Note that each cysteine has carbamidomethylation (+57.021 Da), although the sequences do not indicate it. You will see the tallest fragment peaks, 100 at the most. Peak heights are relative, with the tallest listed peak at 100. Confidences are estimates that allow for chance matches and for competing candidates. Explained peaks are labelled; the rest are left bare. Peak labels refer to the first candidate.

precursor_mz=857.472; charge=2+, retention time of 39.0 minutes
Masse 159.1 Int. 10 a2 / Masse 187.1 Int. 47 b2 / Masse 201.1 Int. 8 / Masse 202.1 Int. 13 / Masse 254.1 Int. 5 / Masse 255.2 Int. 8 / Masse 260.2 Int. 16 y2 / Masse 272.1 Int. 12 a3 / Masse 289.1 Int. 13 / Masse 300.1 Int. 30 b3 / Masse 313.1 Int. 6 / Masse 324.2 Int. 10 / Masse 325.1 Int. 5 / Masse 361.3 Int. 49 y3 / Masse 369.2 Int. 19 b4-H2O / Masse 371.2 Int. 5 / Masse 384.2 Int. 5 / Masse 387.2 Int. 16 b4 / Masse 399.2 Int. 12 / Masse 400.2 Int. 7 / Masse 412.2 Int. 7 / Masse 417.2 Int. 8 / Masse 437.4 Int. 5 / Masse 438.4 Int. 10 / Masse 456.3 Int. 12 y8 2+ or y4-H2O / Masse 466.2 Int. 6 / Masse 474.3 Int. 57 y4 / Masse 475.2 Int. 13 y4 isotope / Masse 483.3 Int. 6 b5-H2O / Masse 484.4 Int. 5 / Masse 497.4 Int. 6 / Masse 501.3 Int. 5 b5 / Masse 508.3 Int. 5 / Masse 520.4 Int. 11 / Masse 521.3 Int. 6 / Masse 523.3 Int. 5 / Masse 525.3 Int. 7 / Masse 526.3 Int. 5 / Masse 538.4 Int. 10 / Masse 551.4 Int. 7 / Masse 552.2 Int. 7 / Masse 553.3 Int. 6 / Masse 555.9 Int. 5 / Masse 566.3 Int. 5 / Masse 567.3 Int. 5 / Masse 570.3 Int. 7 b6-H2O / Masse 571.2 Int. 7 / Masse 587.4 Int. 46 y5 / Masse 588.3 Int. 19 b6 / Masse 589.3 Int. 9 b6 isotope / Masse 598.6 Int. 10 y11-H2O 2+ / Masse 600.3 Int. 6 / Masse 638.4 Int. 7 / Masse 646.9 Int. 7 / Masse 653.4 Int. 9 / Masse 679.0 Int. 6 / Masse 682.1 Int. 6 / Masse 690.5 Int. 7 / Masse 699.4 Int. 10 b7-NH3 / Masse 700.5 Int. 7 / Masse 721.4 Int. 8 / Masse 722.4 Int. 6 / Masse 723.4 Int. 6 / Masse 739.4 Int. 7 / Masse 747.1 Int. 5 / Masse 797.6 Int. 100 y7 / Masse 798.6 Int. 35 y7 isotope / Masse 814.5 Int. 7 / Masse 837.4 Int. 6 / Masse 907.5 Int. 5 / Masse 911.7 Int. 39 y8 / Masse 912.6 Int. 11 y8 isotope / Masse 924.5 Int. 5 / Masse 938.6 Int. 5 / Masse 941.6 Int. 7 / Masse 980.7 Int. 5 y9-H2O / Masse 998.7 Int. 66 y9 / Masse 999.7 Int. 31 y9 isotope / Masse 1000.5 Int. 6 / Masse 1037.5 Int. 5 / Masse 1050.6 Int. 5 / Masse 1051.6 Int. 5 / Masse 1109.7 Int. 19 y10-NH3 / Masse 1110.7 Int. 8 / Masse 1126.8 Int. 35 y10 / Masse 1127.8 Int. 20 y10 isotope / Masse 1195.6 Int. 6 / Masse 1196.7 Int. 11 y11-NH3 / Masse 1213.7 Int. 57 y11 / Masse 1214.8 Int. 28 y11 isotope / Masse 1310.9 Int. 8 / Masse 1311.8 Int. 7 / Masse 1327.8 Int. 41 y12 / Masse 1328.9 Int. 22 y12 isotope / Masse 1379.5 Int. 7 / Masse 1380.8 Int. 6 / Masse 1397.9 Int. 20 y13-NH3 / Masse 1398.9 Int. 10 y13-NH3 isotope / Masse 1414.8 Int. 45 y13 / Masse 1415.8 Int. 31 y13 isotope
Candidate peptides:
  DALSNSQSNPLLLTLK, 0.99
Mods: none | Molecular formula: C74H128N20O26 | Calculated monoisotopic mass: 1712.9309 Da | Explained intensity: 71% | Cleavages seen: 12 of 15 | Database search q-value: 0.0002 | Stretches of unproven order: D1-A2, P10-L11, L15-K16

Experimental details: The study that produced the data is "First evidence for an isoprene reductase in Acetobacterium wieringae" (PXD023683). The peptides come from proteins digested with trypsin. Fragment spectra were generated by HCD and measured on Orbitrap Fusion Lumos. Fragment tolerance: 0.5 m/z.